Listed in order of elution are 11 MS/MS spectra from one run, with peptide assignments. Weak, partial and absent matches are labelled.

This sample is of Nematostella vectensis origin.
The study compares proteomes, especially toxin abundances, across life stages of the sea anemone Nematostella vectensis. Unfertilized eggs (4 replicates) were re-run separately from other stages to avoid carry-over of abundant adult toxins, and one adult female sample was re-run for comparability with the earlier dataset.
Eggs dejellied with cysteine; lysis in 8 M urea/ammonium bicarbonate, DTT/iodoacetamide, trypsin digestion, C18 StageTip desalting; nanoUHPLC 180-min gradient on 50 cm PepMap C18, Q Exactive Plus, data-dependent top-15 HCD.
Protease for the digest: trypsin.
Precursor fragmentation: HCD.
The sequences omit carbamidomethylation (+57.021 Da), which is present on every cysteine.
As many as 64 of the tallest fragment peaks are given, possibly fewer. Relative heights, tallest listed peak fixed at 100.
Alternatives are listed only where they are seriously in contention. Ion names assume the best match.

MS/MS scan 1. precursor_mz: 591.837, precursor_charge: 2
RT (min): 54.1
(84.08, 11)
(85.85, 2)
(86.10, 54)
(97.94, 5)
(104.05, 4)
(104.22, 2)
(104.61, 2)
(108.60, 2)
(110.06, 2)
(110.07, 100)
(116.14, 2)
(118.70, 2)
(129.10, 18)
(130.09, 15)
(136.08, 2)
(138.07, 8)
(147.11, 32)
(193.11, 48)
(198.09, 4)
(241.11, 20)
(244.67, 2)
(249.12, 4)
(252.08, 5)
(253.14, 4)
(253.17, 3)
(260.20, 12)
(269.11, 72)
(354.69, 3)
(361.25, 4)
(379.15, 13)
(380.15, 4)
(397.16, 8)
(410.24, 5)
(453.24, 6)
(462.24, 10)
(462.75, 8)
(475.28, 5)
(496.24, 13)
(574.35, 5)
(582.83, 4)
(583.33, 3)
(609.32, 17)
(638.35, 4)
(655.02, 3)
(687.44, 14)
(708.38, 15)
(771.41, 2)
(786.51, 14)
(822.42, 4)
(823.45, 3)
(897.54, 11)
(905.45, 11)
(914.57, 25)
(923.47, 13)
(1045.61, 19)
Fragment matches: 84.08 (imm(K-NH3)) | 86.10 (imm(L/I)) | 129.10 (y_1-H2O) | 130.09 (y_1-NH3) | 136.08 (imm(Y)) | 147.11 (y_1) | 260.20 (y_2) | 354.69 (y_6^2) | 410.24 (y_7-NH3^2) | 453.24 (b_7-H2O^2) | 462.24 (b_7^2) | 475.28 (b_3) | 582.83 (precursor-H2O^2) | 583.33 (precursor-NH3^2) | 638.35 (b_4) | 708.38 (y_6) | 905.45 (b_7-H2O) | 923.47 (b_7)
Matches:
1) [Carbamyl]-FRKYIGDLK	low

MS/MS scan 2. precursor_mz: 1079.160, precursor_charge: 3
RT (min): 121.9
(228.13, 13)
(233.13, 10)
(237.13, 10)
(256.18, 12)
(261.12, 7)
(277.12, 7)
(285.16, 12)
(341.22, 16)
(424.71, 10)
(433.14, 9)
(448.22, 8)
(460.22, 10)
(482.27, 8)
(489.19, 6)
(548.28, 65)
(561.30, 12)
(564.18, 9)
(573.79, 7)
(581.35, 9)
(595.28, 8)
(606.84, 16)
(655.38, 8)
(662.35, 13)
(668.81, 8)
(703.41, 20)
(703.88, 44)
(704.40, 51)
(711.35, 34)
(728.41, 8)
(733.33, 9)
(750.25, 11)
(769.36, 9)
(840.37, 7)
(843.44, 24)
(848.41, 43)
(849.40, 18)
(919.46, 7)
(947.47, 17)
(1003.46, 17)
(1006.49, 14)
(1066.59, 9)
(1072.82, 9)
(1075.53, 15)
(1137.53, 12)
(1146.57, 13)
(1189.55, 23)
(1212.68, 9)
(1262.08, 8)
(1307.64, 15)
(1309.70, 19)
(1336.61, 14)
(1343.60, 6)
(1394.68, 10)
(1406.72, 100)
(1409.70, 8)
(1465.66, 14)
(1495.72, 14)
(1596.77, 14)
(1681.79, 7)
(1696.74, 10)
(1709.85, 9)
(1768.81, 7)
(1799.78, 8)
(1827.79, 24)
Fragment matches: 228.13 (internal QV) | 233.13 (b_4-NH3^2) | 237.13 (internal VH) | 256.18 (b_2) | 261.12 (internal PY) | 277.12 (internal FE) | 424.71 (y_6^2) | 460.22 (internal PYAQ) | 482.27 (b_4) | 548.28 (y_4) | 573.79 (y_9^2) | 581.35 (b_5) | 595.28 (b_9^2) | 668.81 (b_10^2) | 711.35 (y_5) | 728.41 (b_6) | 733.33 (b_11^2) | 769.36 (y_12^2) | 840.37 (b_14-NH3^2) | 843.44 (b_7) | 848.41 (y_6) | 947.47 (y_7) | 1003.46 (b_8) | 1072.82 (precursor-NH3^3) | 1075.53 (y_8) | 1146.57 (y_9) | 1189.55 (b_9) | 1262.08 (b_21^2) | 1336.61 (b_10) | 1343.60 (b_22^2) | 1465.66 (b_11) | 1681.79 (y_14) | 1696.74 (b_14) | 1768.81 (y_15) | 1799.78 (a_15) | 1827.79 (b_15)
Matches:
1) RVPEVFDCWFESGSMPYAQVHYPFER selected as M+2	high

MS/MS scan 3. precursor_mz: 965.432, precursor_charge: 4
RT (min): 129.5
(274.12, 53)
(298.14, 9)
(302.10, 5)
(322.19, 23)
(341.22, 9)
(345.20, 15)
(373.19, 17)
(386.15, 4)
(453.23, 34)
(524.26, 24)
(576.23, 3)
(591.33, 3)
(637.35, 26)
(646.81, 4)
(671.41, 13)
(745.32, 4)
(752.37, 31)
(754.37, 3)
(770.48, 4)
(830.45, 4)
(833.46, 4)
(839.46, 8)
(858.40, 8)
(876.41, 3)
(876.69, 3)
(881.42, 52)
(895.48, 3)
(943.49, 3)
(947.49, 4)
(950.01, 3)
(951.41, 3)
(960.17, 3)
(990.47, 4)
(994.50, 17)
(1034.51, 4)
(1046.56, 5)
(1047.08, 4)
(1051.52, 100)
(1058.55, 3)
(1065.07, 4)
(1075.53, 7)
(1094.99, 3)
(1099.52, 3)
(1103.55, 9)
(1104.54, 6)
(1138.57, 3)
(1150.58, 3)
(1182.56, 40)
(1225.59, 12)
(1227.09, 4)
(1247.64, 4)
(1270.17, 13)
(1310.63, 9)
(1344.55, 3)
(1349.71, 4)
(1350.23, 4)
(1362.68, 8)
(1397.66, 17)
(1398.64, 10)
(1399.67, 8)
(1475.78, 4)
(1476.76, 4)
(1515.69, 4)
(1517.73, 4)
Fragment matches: 274.12 (b_3) | 302.10 (internal GED) | 322.19 (y_2) | 341.22 (internal INI) | 345.20 (a_4) | 373.19 (b_4) | 453.23 (y_3) | 524.26 (y_4) | 637.35 (y_5) | 646.81 (y_11-H2O^2) | 745.32 (b_8-H2O) | 752.37 (y_6) | 858.40 (b_9-H2O) | 876.41 (b_9) | 881.42 (y_7) | 951.41 (b_19-NH3^2) | 994.50 (y_8) | 1051.52 (y_9) | 1103.55 (b_11) | 1182.56 (y_10) | 1310.63 (y_11) | 1397.66 (y_12) | 1515.69 (b_15)
Matches:
1) MAAVSDSTINIMGSHVGCSIGEDGASQMGLEDLAMFR selected as M+1	medium
2) MAAVSDSTIN[Deamidated]IMGSHVGCSIGEDGASQMGLEDLAMFR	very low
3) MAAVSDSTINIMGSHVGCSIGEDGASQ[Deamidated]MGLEDLAMFR	very low
A deamidated peptide is hard to tell from a heavier isotope of the unmodified one.

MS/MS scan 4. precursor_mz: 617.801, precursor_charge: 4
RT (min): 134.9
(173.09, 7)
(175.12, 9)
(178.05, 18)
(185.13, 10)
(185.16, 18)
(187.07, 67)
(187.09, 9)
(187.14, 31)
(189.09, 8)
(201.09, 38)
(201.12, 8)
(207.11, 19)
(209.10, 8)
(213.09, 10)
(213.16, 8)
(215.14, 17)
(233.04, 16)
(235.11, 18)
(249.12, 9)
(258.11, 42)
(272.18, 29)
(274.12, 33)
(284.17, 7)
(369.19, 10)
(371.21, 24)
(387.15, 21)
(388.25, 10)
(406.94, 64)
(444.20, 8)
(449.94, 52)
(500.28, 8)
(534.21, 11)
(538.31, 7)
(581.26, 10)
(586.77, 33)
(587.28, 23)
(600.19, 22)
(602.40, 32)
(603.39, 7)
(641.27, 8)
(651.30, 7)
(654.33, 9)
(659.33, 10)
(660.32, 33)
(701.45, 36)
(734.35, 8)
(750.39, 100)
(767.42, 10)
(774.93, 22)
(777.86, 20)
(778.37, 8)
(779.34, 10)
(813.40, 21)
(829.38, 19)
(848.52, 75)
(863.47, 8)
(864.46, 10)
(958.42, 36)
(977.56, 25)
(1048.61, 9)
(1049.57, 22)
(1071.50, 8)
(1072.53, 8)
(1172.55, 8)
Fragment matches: 284.17 (y_2) | 444.20 (y_3) | 581.26 (y_4) | 586.77 (y_9^2) | 651.30 (y_10-H2O^2) | 660.32 (y_10^2) | 813.40 (b_7) | 829.38 (y_6) | 958.42 (y_7) | 1071.50 (y_8) | 1172.55 (y_9)
Matches:
1) NDYVHALVSFFTIEFTHCHK selected as M+3	fairly high

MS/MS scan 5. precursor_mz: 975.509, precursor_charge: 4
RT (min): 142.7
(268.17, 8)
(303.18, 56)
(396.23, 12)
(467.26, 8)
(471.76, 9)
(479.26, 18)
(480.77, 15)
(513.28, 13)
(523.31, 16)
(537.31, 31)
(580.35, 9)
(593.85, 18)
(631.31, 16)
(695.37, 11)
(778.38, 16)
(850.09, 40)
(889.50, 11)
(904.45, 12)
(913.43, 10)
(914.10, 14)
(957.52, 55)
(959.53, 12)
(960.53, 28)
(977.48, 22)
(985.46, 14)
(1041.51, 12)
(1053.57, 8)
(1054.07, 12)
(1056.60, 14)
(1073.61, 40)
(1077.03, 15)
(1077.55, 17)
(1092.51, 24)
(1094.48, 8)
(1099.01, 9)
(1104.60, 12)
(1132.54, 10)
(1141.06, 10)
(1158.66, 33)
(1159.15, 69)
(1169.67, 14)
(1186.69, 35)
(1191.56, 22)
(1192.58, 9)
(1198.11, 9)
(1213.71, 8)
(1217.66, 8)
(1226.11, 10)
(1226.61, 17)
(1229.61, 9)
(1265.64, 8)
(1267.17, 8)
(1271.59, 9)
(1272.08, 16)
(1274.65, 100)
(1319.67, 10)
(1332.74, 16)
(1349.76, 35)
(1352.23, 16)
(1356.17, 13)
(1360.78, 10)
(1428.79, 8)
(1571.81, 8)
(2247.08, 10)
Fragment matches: 268.17 (internal PGL) | 303.18 (y_2) | 396.23 (internal PGLQ) | 467.26 (internal PGLQA) | 471.76 (b_9-H2O^2) | 480.77 (b_9^2) | 537.31 (b_10^2) | 580.35 (internal PGLQAL) | 593.85 (b_11^2) | 631.31 (y_6) | 778.38 (y_7) | 850.09 (y_23^3) | 904.45 (y_24^3) | 960.53 (b_9) | 977.48 (y_9) | 1041.51 (y_18^2) | 1073.61 (b_10) | 1077.03 (y_19^2) | 1092.51 (y_10) | 1132.54 (y_20-NH3^2) | 1141.06 (y_20^2) | 1169.67 (b_11-NH3) | 1186.69 (b_11) | 1191.56 (y_11) | 1226.11 (y_22^2) | 1226.61 (y_22^2 iso1) | 1265.64 (y_23-H2O^2) | 1274.65 (y_23^2) | 1319.67 (y_12) | 1332.74 (b_12-NH3) | 1349.76 (b_12) | 1356.17 (y_24^2) | 1428.79 (b_13-H2O)
Matches:
1) QVQHPLLSGLLYPGLQALDEEYLKVDAQFGGVDQR selected as M+2	fairly high

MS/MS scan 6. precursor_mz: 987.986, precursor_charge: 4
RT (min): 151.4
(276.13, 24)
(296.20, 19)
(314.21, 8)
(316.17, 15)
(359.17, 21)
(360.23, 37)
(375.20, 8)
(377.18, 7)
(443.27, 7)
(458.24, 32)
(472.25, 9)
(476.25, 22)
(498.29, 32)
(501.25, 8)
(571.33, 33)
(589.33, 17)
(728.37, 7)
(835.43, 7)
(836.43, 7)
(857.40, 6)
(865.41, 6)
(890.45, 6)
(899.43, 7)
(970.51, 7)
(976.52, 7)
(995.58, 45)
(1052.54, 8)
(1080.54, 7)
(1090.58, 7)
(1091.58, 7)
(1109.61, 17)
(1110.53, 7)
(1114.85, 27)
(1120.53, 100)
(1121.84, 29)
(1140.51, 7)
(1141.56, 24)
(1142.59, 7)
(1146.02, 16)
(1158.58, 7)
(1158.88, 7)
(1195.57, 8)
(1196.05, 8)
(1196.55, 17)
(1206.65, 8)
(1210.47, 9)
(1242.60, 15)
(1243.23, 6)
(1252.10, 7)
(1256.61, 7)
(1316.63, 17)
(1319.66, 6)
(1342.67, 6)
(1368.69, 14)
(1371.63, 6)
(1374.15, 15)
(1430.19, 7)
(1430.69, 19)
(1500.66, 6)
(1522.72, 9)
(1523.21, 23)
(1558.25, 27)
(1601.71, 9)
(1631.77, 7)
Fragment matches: 276.13 (internal FQ) | 316.17 (internal PFA) | 359.17 (internal FQT-H2O) | 360.23 (y_3) | 375.20 (b_3) | 377.18 (internal FQT) | 458.24 (b_4-H2O) | 476.25 (b_4) | 501.25 (internal PFAGQ) | 571.33 (b_5-H2O) | 589.33 (b_5) | 865.41 (y_14^2) | 899.43 (y_7) | 1120.53 (y_29^3) | 1141.56 (y_9) | 1146.02 (y_19^2) | 1195.57 (y_20^2) | 1252.10 (y_21^2) | 1256.61 (y_10) | 1316.63 (y_22^2) | 1371.63 (y_11) | 1430.19 (y_24^2) | 1430.69 (y_24^2 iso1) | 1500.66 (y_12) | 1522.72 (y_26^2) | 1523.21 (y_26^2 iso1) | 1558.25 (y_27^2) | 1601.71 (y_13) | 1631.77 (y_28^2)
Matches:
1) VFQTLPFAGQNLELVAMLMDKTEDDELNYFDKGR selected as M+1	high

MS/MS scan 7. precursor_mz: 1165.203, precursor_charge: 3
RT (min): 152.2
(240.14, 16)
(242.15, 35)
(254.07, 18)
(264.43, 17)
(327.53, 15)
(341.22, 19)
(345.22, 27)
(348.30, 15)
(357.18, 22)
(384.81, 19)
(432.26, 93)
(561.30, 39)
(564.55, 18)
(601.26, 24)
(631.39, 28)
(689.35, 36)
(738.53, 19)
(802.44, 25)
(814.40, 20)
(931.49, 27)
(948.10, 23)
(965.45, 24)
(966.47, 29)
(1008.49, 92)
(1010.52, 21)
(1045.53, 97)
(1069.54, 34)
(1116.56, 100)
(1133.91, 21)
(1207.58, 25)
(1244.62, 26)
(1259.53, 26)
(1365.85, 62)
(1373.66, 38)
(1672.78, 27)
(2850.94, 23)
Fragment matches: 242.15 (internal QI) | 341.22 (internal LNI) | 345.22 (y_3) | 357.18 (internal IDQ) | 432.26 (y_4) | 561.30 (y_5) | 689.35 (y_6) | 802.44 (y_7) | 931.49 (y_8) | 1045.53 (y_9) | 1069.54 (b_9) | 1116.56 (y_10) | 1244.62 (y_11) | 1373.66 (y_12)
Matches:
1) KLNIDQIEDIQDDMADMMEQANEIQESLGR selected as M+1	fairly high

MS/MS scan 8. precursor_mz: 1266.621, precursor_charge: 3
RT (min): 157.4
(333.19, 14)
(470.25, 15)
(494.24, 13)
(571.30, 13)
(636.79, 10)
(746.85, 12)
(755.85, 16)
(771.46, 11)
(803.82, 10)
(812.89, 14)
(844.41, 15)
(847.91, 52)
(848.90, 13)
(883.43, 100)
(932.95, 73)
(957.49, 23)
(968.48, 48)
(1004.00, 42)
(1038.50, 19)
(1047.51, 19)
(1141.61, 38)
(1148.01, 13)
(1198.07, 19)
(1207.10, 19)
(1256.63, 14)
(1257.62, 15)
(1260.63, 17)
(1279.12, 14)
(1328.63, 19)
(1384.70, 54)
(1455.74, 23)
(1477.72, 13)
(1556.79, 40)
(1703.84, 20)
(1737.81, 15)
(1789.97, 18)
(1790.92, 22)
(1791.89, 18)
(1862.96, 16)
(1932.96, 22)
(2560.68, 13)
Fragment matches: 333.19 (y_3) | 470.25 (y_4) | 494.24 (b_4) | 571.30 (y_5) | 746.85 (b_14-H2O^2) | 755.85 (b_14^2) | 844.41 (y_7) | 847.91 (b_16^2) | 883.43 (b_17^2) | 932.95 (b_18^2) | 957.49 (y_8) | 968.48 (b_19^2) | 1004.00 (b_20^2) | 1038.50 (b_21-H2O^2) | 1047.51 (b_21^2) | 1141.61 (y_10) | 1198.07 (b_24-H2O^2) | 1207.10 (b_24^2) | 1256.63 (y_11) | 1260.63 (precursor-NH3^3) | 1328.63 (b_27^2) | 1384.70 (y_13) | 1455.74 (y_14) | 1556.79 (y_15) | 1703.84 (y_16) | 1932.96 (y_19)
Matches:
1) HNLEGYADTHISTAIAAVAASFTAGADAIICLTHTGR selected as M+1	high

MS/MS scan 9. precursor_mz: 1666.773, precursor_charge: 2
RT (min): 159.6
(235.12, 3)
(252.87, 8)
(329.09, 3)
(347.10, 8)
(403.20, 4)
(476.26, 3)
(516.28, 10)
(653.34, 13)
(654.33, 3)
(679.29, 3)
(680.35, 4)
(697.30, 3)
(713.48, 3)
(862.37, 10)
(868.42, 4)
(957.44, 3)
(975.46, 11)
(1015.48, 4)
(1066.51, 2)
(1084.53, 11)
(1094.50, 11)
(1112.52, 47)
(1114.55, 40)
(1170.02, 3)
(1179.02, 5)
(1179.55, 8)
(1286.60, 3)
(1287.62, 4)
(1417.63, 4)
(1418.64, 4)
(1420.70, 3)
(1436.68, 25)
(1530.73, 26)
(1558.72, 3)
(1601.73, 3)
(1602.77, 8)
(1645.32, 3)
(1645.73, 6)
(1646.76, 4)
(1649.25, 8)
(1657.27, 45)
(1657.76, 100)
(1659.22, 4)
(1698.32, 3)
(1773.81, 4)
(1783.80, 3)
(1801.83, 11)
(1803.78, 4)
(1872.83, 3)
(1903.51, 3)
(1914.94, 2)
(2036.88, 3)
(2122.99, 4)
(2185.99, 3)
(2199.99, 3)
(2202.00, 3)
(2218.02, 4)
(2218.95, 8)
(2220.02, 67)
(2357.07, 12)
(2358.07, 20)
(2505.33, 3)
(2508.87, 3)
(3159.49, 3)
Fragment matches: 235.12 (internal HP) | 329.09 (b_3-H2O) | 347.10 (b_3) | 403.20 (internal PGTF) | 476.26 (y_4) | 516.28 (internal PGTFI) | 653.34 (internal PGTFIH) | 680.35 (y_6) | 697.30 (b_7-H2O) | 862.37 (b_8) | 868.42 (y_8) | 957.44 (b_9-H2O) | 975.46 (b_9) | 1015.48 (y_9) | 1084.53 (a_10) | 1094.50 (b_10-H2O) | 1112.52 (b_10) | 1114.55 (y_10) | 1170.02 (y_21-H2O^2) | 1286.60 (y_12) | 1417.63 (y_13) | 1418.64 (y_13 iso1) | 1436.68 (y_26^2) | 1530.73 (y_14) | 1558.72 (b_14) | 1601.73 (y_29^2) | 1645.73 (y_15) | 1657.27 (precursor-H2O^2) | 1657.76 (precursor-NH3^2) | 1773.81 (y_16) | 1783.80 (b_16-H2O) | 1801.83 (b_16) | 1914.94 (b_17) | 2122.99 (y_19) | 2199.99 (b_20-H2O) | 2202.00 (y_20-H2O) | 2218.02 (b_20) | 2220.02 (y_20) | 2357.07 (y_21) | 2358.07 (y_21 iso1)
Matches:
1) EGCLPGTFIHPSYVQDIMGDVFGMGFGPFR selected as M+1	high

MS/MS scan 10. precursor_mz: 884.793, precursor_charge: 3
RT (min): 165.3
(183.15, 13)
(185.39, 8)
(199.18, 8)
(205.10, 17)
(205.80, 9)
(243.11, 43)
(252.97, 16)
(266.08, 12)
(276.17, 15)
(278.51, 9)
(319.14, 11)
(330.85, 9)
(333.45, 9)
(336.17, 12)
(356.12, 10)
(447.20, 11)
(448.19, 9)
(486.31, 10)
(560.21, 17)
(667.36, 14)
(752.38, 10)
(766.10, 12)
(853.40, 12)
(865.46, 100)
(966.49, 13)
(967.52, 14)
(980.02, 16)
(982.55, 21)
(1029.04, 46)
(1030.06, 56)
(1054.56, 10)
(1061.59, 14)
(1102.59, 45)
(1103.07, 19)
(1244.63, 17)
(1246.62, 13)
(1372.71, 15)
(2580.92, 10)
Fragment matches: 205.10 (b_2) | 243.11 (internal NQ) | 276.17 (internal FK) | 319.14 (b_3) | 447.20 (b_4) | 486.31 (internal PIFK) | 667.36 (y_5) | 865.46 (y_14^2) | 966.49 (y_8) | 1029.04 (y_17^2) | 1102.59 (y_18^2) | 1244.63 (y_10) | 1372.71 (y_11)
Matches:
1) GFNQFVLDPIFKMFDAIMNFKK selected as M+2	fairly high

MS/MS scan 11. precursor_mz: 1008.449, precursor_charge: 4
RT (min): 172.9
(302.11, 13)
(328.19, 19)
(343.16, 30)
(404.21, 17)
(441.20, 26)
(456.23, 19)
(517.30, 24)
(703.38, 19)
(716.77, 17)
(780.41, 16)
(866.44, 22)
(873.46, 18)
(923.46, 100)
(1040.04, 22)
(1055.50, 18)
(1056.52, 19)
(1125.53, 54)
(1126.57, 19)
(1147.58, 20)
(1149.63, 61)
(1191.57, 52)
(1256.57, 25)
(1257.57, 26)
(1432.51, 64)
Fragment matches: 404.21 (y_3) | 517.30 (y_4) | 703.38 (y_5) | 716.77 (b_12^2) | 866.44 (y_6) | 923.46 (y_7) | 1125.53 (y_9) | 1256.57 (y_10) | 1257.57 (y_10 iso1) | 1432.51 (b_12)
Matches:
1) CDIIHDCGESMNPEVDVGQVEGAFIMAMGYWLQEK selected as M+2	low